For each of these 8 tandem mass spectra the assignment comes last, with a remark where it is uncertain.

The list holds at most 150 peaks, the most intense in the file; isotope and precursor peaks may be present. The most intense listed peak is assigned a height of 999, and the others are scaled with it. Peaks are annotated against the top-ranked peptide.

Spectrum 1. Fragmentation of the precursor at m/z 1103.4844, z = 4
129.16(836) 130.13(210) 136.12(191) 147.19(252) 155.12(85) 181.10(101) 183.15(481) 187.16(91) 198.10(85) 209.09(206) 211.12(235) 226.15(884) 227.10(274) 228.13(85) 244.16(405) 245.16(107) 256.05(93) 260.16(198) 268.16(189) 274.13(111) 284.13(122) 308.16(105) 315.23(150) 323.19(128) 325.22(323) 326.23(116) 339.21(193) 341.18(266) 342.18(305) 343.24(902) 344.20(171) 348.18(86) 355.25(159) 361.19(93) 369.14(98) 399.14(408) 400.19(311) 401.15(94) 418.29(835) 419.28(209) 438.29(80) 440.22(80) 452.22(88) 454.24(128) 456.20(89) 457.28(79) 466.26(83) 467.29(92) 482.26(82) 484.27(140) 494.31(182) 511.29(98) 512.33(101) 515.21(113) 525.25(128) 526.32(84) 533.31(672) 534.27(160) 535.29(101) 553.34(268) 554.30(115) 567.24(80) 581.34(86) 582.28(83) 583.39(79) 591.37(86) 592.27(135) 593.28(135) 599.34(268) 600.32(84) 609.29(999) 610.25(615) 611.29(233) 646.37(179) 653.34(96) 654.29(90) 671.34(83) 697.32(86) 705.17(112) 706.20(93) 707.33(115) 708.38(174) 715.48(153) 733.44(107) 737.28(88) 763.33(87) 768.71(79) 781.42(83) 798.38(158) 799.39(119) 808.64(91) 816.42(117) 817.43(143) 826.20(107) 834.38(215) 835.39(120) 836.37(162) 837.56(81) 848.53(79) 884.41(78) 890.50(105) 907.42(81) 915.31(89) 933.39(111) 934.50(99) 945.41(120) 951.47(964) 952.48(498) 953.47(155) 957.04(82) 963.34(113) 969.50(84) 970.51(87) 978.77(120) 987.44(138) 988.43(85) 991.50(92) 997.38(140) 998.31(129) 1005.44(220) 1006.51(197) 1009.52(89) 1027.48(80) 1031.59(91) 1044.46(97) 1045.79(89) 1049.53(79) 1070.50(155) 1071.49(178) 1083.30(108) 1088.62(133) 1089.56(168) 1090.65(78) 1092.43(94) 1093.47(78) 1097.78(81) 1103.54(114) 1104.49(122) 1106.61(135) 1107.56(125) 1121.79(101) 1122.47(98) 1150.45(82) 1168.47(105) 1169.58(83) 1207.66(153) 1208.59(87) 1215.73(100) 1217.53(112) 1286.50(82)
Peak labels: 951.47 [b(9)], 343.24 [b(3)], 226.15 [b(2)-H2O], 129.16 [y(1)-H2O], 418.29 [y(4)], 533.31 [y(5)], 952.48 [b(9) 13C], 244.16 [b(2)], 325.22 [b(3)-H2O], 553.34 [b(5)], 147.19 [y(1)], 834.38 [y(8)], 419.28 [y(4) 13C], 260.16 [y(2)], 136.12 [immonium Y], 646.37 [y(6)], 534.27 [y(5) 13C], 315.23 [a(3)], 817.43 [y(8)-NH3], 1106.61 [y(11)], 1088.62 [y(11)-H2O], 835.39 [y(8) 13C], 816.42 [y(8)-H2O], 707.33 [b(7)], 554.30 [b(5) 13C], 733.44 [y(7)], 361.19 [y(3)], 1031.59 [y(10)-H2O or b(10)-NH3], 969.50 [b(18)-H3PO4^2], 440.22 [b(4)], 1049.53 [y(10)]
Proposed peptide: KDVPLGPEDPKEEDGS[+79.9663]FDYS[+79.9663]DEDNKPLQGSQTSLDGTIK
Confidence in the match: 65%
Competing matches: KDVPLGPEDPKEEDGSFDY[+79.9663]S[+79.9663]DEDNKPLQGSQTSLDGTIK [15%]; KDVPLGPEDPKEEDGS[+79.9663]FDY[+79.9663]SDEDNKPLQGSQTSLDGTIK [10%]

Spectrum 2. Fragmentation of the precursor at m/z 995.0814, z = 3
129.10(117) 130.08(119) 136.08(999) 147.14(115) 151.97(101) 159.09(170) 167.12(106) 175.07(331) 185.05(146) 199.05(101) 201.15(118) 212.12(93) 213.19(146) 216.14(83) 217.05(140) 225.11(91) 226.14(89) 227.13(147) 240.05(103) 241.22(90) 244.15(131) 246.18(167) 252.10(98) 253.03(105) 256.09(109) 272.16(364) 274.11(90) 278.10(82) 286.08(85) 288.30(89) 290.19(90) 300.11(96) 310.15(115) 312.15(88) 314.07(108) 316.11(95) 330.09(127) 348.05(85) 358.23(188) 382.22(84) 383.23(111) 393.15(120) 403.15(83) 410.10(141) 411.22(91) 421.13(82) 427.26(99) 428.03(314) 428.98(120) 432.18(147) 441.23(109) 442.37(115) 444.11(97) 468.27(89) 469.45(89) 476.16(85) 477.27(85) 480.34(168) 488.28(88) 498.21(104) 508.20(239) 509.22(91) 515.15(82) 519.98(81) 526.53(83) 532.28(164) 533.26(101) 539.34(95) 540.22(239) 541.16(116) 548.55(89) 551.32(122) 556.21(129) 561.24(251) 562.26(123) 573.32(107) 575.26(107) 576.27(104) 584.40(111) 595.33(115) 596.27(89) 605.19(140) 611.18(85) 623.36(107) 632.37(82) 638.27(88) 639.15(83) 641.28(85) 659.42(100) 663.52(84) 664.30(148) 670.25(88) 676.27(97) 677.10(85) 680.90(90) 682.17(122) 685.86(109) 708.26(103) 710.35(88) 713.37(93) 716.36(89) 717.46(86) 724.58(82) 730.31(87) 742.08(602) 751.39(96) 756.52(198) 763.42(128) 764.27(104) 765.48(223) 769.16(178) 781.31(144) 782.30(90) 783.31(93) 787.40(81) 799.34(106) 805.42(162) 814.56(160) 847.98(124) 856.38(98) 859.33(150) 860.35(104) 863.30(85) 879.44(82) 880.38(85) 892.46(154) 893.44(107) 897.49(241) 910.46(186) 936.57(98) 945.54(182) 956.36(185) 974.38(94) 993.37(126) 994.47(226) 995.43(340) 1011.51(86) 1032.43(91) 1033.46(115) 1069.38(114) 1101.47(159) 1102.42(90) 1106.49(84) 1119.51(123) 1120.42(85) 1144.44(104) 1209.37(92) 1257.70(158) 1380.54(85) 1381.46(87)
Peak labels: none made
Proposed peptide: not identified

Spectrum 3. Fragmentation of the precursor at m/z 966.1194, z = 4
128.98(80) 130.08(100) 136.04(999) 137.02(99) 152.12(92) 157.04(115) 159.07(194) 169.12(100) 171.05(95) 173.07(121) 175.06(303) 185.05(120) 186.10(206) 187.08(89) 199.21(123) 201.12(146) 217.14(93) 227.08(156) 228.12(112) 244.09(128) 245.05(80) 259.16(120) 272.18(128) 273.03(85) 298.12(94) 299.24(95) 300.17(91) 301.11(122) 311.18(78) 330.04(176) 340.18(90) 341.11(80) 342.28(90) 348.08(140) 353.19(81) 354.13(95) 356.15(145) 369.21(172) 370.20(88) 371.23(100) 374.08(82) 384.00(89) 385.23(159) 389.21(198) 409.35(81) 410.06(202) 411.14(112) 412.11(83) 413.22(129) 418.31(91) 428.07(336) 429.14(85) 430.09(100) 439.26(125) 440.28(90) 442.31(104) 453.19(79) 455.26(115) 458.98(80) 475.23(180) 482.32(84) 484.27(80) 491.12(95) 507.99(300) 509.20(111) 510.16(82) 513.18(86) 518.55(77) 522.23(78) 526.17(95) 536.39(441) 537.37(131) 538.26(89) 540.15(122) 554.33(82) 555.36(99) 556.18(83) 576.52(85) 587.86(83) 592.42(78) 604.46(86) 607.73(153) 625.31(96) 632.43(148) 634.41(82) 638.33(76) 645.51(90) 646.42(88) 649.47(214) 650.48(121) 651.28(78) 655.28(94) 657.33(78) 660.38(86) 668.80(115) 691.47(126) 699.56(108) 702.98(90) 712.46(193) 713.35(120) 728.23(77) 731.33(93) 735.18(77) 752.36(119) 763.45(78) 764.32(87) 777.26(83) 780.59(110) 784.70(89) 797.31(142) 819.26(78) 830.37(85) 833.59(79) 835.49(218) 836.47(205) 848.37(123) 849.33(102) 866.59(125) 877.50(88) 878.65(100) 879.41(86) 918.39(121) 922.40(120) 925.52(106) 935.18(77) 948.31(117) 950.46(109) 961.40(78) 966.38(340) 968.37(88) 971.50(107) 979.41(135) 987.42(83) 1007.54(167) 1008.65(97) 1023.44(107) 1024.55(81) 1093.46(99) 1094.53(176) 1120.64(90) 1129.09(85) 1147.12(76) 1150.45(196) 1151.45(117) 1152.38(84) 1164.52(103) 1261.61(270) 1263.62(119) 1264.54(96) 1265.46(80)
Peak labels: 536.39 [y(4)], 175.06 [y(1)], 835.49 [y(6)], 649.47 [y(5)], 389.21 [y(3)], 159.07 [immonium W], 1094.53 [y(9)], 1007.54 [y(8)], 201.12 [b(2)], 797.31 [b(7)], 537.37 [y(4) 13C], 301.11 [a(3)], 650.48 [y(5) 13C], 173.07 [a(2)], 948.31 [b(17)-H3PO4^2], 950.46 [y(7)], 371.23 [y(3)-H2O], 1008.65 [y(8) 13C], 625.31 [b(11)-H3PO4^2], 877.50 [y(17)^2], 833.59 [b(15)-H3PO4^2], 311.18 [b(3)-H2O], 935.18 [y(18)^2]
Proposed peptide: AEQSHEDS[+79.9663]SS[+79.9663]EDSDVETDGQASGGSDSGDWIFTIR
Confidence in the match: 15%
Competing matches: AEQSHEDSS[+79.9663]S[+79.9663]EDSDVETDGQASGGSDSGDWIFTIR [15%]; AEQSHEDS[+79.9663]S[+79.9663]SEDSDVETDGQASGGSDSGDWIFTIR [10%]; AEQSHEDSSS[+79.9663]EDS[+79.9663]DVETDGQASGGSDSGDWIFTIR [10%]

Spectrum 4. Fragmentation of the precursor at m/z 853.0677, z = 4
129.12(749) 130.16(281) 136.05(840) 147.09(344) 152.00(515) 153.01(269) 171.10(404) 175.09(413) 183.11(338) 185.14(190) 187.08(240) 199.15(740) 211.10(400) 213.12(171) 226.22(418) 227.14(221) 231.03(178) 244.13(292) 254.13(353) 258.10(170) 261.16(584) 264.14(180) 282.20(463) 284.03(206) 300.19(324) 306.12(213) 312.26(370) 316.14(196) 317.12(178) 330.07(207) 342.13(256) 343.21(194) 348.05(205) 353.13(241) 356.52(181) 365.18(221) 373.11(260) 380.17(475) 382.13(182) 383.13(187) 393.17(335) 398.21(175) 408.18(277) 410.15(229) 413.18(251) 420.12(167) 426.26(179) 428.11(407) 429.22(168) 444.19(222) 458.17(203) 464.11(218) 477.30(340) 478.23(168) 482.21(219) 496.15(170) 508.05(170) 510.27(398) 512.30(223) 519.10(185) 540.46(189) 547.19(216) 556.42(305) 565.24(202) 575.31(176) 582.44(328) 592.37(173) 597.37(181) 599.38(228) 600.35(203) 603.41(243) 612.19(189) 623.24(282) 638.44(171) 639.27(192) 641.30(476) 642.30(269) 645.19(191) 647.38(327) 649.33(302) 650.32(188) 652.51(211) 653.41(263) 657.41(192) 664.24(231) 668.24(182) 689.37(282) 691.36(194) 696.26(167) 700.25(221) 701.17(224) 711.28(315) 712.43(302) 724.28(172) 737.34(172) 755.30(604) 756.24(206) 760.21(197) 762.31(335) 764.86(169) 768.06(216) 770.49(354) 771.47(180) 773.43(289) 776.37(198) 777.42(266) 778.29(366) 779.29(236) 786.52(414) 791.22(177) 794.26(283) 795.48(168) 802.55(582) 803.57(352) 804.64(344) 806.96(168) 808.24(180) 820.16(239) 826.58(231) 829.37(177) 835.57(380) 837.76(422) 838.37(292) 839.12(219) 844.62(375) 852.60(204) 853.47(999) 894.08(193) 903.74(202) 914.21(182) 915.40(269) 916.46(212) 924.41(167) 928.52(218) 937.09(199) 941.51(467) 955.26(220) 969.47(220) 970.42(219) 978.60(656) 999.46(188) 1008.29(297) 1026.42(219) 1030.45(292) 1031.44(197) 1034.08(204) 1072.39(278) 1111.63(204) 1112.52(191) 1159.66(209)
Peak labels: 129.12 [y(1)-H2O], 199.15 [b(2)], 261.16 [y(2)], 641.30 [b(6)], 941.51 [b(9)], 837.76 [y(15)^2], 171.10 [a(2)], 510.27 [b(5)], 778.29 [y(7)], 147.09 [y(1)], 477.30 [y(4)], 300.19 [b(3)], 649.33 [y(6)], 1030.45 [y(9)], 915.40 [y(8)], 779.29 [y(7) 13C], 1031.44 [y(9) 13C], 592.37 [y(5)], 924.41 [b(9)-NH3]
Proposed peptide: TPTPLMANDSTET[+79.9663]S[+79.9663]EAGEEEEDHEGDSENK
Confidence in the match: 30%
Competing matches: TPTPLMANDS[+79.9663]TETS[+79.9663]EAGEEEEDHEGDSENK [25%]; TPTPLMANDST[+79.9663]ETS[+79.9663]EAGEEEEDHEGDSENK [20%]; TPTPLMANDS[+79.9663]TET[+79.9663]SEAGEEEEDHEGDSENK [10%]

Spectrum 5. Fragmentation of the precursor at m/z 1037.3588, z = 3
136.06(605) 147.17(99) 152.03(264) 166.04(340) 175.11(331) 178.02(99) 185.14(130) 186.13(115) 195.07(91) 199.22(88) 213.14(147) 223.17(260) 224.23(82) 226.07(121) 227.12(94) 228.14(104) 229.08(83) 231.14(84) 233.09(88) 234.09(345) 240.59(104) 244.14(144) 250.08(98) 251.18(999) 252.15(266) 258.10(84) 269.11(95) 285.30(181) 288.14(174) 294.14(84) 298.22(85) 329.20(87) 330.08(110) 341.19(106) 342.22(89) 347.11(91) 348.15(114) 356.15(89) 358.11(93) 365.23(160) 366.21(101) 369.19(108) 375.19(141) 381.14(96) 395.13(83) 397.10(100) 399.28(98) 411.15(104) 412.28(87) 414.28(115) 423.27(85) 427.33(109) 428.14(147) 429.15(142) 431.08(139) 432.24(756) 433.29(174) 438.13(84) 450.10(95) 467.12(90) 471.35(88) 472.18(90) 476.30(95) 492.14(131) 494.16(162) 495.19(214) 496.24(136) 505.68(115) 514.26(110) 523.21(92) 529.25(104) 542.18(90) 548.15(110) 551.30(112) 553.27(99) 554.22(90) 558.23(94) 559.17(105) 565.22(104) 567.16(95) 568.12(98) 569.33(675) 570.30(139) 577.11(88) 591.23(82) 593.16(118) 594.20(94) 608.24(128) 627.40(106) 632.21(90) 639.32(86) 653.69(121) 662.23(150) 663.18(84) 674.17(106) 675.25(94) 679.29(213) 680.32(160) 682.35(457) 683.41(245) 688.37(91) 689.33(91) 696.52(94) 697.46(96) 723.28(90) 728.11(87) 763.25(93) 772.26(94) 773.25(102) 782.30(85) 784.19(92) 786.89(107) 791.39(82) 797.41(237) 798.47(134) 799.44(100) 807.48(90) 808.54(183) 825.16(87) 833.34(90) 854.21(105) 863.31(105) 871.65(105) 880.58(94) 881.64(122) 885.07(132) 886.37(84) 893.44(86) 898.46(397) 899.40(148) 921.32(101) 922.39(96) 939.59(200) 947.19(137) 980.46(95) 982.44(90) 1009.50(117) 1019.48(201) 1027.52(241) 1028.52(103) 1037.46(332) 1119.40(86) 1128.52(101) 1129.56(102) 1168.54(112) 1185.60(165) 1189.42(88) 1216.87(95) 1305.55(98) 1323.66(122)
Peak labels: none made
Proposed peptide: unknown

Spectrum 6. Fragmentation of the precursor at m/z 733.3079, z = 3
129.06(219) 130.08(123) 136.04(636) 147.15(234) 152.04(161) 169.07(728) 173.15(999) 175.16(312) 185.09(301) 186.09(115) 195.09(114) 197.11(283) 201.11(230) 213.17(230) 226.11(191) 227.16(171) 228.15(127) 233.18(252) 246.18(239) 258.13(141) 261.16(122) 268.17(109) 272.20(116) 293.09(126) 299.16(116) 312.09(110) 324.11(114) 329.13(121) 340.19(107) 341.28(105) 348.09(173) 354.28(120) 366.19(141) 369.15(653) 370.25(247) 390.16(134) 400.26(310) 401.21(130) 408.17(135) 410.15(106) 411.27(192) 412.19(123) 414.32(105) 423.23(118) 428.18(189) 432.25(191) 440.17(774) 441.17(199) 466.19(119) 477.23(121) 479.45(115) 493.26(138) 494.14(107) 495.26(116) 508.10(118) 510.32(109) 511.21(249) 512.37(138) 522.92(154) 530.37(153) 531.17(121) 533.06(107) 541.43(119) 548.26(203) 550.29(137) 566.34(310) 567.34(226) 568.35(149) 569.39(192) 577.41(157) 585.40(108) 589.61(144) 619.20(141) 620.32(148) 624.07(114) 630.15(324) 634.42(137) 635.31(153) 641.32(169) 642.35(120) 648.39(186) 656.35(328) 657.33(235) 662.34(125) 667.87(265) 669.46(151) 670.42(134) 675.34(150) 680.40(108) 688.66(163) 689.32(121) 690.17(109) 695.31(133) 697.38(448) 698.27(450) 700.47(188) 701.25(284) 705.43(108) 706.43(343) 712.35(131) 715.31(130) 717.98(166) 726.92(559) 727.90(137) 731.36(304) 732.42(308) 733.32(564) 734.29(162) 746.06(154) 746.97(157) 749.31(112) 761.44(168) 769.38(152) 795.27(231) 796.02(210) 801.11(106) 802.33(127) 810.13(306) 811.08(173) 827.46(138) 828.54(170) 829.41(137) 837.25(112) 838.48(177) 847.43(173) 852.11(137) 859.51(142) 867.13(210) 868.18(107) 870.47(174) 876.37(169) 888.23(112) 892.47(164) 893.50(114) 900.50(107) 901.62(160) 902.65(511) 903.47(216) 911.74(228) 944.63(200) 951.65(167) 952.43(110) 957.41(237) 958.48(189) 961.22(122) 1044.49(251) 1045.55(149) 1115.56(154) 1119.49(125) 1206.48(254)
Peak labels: none made
Proposed peptide: unknown

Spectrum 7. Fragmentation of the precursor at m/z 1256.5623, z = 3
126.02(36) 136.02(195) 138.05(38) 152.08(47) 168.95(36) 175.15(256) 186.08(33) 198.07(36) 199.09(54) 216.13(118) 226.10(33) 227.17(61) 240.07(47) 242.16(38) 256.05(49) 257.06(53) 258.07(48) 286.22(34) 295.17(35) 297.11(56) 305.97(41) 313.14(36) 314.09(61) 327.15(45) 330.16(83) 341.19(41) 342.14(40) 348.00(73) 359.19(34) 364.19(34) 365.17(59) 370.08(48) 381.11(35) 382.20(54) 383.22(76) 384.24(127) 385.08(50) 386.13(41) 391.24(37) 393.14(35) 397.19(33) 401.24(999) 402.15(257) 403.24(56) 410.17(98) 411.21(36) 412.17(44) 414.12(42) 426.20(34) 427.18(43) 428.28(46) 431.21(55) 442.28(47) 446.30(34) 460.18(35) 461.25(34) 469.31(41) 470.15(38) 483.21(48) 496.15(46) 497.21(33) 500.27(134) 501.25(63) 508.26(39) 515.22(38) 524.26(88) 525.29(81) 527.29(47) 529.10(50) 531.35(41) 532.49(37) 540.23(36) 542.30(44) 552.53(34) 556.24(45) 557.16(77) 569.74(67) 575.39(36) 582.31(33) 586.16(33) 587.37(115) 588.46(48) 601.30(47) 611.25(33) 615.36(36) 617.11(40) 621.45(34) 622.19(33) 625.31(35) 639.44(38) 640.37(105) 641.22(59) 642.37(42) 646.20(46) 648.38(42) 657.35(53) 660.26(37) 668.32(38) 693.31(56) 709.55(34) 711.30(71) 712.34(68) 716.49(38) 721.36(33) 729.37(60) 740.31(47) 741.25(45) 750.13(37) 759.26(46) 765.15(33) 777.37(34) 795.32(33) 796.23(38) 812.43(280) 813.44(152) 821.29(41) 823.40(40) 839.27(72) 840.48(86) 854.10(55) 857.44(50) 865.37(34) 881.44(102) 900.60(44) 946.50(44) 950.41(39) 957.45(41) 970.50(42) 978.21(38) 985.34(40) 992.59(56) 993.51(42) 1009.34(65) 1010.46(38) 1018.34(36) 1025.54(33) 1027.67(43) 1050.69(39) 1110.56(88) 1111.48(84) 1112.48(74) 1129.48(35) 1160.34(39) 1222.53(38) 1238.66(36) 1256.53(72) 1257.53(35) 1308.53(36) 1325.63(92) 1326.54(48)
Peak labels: none made
Proposed peptide: no confident match

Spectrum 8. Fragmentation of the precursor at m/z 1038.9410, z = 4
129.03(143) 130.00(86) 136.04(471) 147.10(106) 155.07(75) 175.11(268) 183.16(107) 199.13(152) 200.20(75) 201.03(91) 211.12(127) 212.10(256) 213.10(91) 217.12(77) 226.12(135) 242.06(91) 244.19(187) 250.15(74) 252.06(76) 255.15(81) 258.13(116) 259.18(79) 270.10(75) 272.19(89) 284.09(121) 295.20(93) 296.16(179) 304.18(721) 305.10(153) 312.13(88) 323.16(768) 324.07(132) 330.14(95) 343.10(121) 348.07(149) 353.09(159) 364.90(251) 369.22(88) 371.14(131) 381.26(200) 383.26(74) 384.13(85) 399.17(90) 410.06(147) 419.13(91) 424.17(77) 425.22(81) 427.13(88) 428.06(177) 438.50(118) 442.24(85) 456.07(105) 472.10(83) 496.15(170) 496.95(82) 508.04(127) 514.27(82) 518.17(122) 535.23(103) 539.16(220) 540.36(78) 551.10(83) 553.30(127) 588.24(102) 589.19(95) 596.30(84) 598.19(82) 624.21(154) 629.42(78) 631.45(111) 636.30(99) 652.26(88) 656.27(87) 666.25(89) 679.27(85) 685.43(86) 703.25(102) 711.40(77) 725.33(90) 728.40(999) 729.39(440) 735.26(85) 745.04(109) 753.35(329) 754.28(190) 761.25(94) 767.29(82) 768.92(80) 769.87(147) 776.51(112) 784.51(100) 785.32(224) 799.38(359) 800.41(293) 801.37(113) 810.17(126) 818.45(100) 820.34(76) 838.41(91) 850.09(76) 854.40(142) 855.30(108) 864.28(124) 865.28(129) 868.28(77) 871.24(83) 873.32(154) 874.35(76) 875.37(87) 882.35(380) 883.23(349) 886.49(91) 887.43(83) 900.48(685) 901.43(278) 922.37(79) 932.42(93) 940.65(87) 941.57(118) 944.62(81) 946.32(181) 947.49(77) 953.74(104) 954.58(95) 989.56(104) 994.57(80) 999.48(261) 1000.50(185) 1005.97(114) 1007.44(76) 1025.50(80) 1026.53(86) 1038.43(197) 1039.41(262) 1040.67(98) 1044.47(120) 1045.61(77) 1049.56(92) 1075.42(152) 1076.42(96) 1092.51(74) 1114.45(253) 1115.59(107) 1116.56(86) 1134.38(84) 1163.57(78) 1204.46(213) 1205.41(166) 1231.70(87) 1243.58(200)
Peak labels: none made
Proposed peptide: unassigned

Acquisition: Sample organism: Mus musculus. The measurements were made on Orbitrap Fusion Lumos. MS2 resolution: low (0.5 m/z tolerance).